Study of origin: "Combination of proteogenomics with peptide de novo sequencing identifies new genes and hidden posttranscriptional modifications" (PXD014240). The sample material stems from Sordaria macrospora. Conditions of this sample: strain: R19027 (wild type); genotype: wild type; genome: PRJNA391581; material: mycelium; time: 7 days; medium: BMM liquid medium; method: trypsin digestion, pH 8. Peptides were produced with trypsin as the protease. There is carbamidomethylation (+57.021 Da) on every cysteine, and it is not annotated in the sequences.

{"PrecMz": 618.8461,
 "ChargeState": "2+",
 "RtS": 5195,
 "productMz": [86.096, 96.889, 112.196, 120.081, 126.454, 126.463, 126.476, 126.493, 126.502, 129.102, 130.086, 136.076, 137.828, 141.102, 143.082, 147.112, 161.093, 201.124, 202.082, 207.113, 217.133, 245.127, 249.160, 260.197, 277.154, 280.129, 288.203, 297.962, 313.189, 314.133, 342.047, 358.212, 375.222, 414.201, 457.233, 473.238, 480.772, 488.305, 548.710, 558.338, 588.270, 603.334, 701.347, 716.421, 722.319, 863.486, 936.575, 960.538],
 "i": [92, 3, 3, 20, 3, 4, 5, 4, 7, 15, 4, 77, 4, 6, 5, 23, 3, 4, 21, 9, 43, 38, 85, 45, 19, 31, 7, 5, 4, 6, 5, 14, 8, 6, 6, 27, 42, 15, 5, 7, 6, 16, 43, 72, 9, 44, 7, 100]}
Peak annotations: Imm-L/I = 86.096 | Imm-F = 120.081 | y1-H2O = 129.102 | y1-NH3 = 130.086 | Imm-Y = 136.076 | y1 = 147.112 | int(PF-CO) = 217.133 | int(PF) = 245.127 | a2 = 249.160 | y2 = 260.197 | b2 = 277.154 | int(PFL) = 358.212 | y3 = 375.222 | int(PFLD) = 473.238 | y8 2+ = 480.772 | y4 = 488.305 | y5 = 603.334 | int(PFLDID) = 701.347 | y6 = 716.421 | y7 = 863.486 | y8 = 960.538
Peptide call: IYPFLDIDLK
Estimated confidence: almost certain
Modified residues: none | Elemental formula: C61H93N11O16 | Precursor mass error: -2.0 ppm | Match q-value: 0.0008 | Protein's organism: Sordaria macrospora | Specificity: one end was not made by the enzyme